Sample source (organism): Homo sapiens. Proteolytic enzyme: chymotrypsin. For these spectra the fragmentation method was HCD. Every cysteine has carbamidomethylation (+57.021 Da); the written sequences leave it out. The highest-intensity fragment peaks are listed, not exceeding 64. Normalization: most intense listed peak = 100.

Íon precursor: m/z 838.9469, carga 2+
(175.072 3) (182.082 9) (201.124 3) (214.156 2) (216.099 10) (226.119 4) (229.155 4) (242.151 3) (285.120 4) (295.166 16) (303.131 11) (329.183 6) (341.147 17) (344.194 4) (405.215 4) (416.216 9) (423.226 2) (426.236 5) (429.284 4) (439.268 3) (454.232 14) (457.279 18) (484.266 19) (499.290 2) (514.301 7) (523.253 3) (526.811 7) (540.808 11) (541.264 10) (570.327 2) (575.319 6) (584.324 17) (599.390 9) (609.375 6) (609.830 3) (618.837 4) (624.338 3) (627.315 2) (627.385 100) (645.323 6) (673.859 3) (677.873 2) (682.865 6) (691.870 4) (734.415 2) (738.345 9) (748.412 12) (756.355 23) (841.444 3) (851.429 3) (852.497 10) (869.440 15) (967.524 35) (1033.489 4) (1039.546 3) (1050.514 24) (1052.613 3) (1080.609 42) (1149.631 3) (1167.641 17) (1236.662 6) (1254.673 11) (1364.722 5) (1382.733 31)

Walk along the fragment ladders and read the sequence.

The precursor m/z of 838.9469 at charge 2+ translates to a neutral mass of 1675.879 Da.

y ladder as read from the C-terminus, with water plus a proton (19.018) as the base:
y1 182.082: +163.064 = Y
y2 295.166: +113.084 = L/I
y3 423.226: +128.060 = Q
y? 1050.514: +627.288 = a gap (residues unknown)
MH+ - last y ion: 626.37 = a gap (residues unknown)

Start at 1.007 (a proton) and follow the b series from the N-terminus:
b? 344.194: +343.187 = a gap (residues unknown)
b? 457.279: +113.085 = L/I
b? 514.301: +57.022 = G
b? 627.385: +113.084 = L/I
b? 852.497: +225.112 = possibly P + Q
b? 967.524: +115.027 = a gap consistent with D
b? 1080.609: +113.085 = L/I
b? 1167.641: +87.032 = S
b? 1254.673: +87.032 = S
b? 1382.733: +128.060 = Q
Last b -> MH+ - H2O (whole peptide): 276.14 = possibly L/I + Y

Combined: [343.187]LGL[225.112][115.027]LSSQLY. These steps give only the mass of each gap. L stands for leucine or isoleucine, which have the same mass.

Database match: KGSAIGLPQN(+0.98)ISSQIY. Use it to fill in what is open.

- KGSA: calculated 343.186, observed 343.187
- PQ: calculated 225.111, observed 225.112
- N(+0.98): calculated 115.027, observed 115.027
The peptide's calculated mass is 1675.878 Da.

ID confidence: 0.98
What each peak is: 182.082 is y1 | 295.166 is y2 | 423.226 is y3 | 1050.514 is y9 | 344.194 is b4 | 457.279 is b5 | 514.301 is b6 | 627.385 is b7 | 852.497 is b9 | 967.524 is b10 | 484.266 is b10++ | 1080.609 is b11 | 540.808 is b11++ | 1167.641 is b12 | 584.324 is b12++ | 1254.673 is b13 | 1382.733 is b14 | 691.870 is b14++ | 748.412 is b15++ | 405.215 is y3-H2O | 1033.489 is y9-NH3 | 439.268 is b5-H2O | 609.375 is b7-H2O | 1149.631 is b12-H2O | 575.319 is b12-H2O++ | 1236.662 is b13-H2O | 618.837 is b13-H2O++ | 1364.722 is b14-H2O | 682.865 is b14-H2O++ | 429.284 is a5 | 599.390 is a7 | 1052.613 is a11 | 175.072 is internal SS | 201.124 is internal IS | 214.156 is internal QI-CO | 216.099 is internal SQ | 226.119 is internal PQ | 242.151 is internal QI | 285.120 is internal SSQ-H2O | 303.131 is internal SSQ | 329.183 is internal SQI | 341.147 is internal PQN(+0.98) | 416.216 is internal ISSQ | 454.232 is internal LPQN(+0.98) | 541.264 is internal PQN(+0.98)IS